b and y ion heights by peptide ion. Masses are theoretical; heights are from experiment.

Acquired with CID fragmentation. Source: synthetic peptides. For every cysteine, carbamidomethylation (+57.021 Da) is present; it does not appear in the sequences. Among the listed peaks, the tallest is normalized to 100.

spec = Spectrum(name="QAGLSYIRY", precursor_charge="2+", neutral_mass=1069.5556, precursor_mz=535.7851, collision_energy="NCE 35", mz=np.array([182.081,200.103,338.182,370.208,436.237,445.248,451.266,614.330,701.362,871.467,889.489]), h=np.array([16,5,42,11,16,21,37,47,100,21,16]), annotation=["y1","b2","y2","b4","y7++","b8++","y3","y4","y5","y7","b8"])

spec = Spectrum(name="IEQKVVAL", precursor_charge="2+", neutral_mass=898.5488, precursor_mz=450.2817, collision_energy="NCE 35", mz=np.array([132.102,203.139,243.134,302.207,329.218,349.216,371.193,384.734,393.740,401.276,499.287,529.371,598.356,657.429,697.424,768.461,786.472]), h=np.array([9,29,53,5,3,4,30,34,13,3,3,14,9,100,56,54,14]), annotation=["y1","y2","b2","y3","y6++","b6++","b3","b7++","y7++","y4","b4","y5","b5","y6","b6","b7","y7"])

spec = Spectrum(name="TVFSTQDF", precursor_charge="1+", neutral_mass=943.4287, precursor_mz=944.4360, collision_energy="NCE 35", mz=np.array([348.192,409.172,435.224,510.219,536.271,597.251,664.330,744.320,779.357,843.388]), h=np.array([5,11,4,13,9,24,32,100,81,1]), annotation=["b3","y3","b4","y4","b5","y5","b6","y6","b7","y7"])

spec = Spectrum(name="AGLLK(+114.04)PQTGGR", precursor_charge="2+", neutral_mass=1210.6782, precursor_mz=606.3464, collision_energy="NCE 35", mz=np.array([242.150,289.162,355.234,390.210,429.233,485.775,518.268,519.291,542.317,570.828,597.372,615.321,822.483,857.459,923.531,970.543]), h=np.array([7,3,5,3,12,19,3,1,7,3,92,100,2,24,3,3]), annotation=["b3","y3","b4","y4","y7++","y8++","y5","b10++","y9++","y10++","b5","y6","b7","y7","b8","y8"])

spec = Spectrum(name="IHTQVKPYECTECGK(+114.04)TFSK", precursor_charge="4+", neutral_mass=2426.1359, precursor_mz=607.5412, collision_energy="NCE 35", mz=np.array([234.145,251.150,261.145,290.166,314.488,352.198,354.214,357.503,362.703,366.198,381.213,391.214,444.529,453.224,471.229,480.257,482.261,484.272,487.543,496.238,541.897,548.793,568.589,579.325,586.274,616.947,628.808,649.301,649.969,666.290,679.332,682.984,692.656,707.420,724.399,726.338,730.811,732.007,743.853,761.017,772.025,781.420,804.473,812.343,823.869,852.379,860.869,924.916,941.451,967.536,973.448,974.451,1070.494,1171.541]), h=np.array([8,16,2,1,2,3,1,4,2,1,6,6,2,4,19,2,13,4,1,3,6,7,5,55,16,3,4,4,5,3,11,2,9,5,7,100,5,9,18,6,15,22,2,3,3,8,18,4,22,1,1,2,2,1]), annotation=["y2","b2","y6+++","b5++","y7+++","b3","b6++","y8+++","y5++","b9+++","y3","y6++","y10+++","b11+++","y7++","b4","y4","b8++","y11+++","b12+++","y12+++","b9++","b14+++","b5","y9++","y14+++","b10++","b15+++","y15+++","y10++","b11++","b16+++","y16+++","b6","y5","y17+++","y11++","b17+++","b12++","b18+++","y18+++","y6","b7","y12++","b13++","b14++","y13++","y14++","y7","b8","b15++","y15++","y8","y9"])

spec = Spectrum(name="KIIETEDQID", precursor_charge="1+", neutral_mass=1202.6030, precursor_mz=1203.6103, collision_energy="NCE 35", mz=np.array([484.313,585.361,714.403,829.430,957.489,962.431,1070.573,1075.515]), h=np.array([2,4,7,38,28,2,100,2]), annotation=["b4","b5","b6","b7","b8","y8","b9","y9"])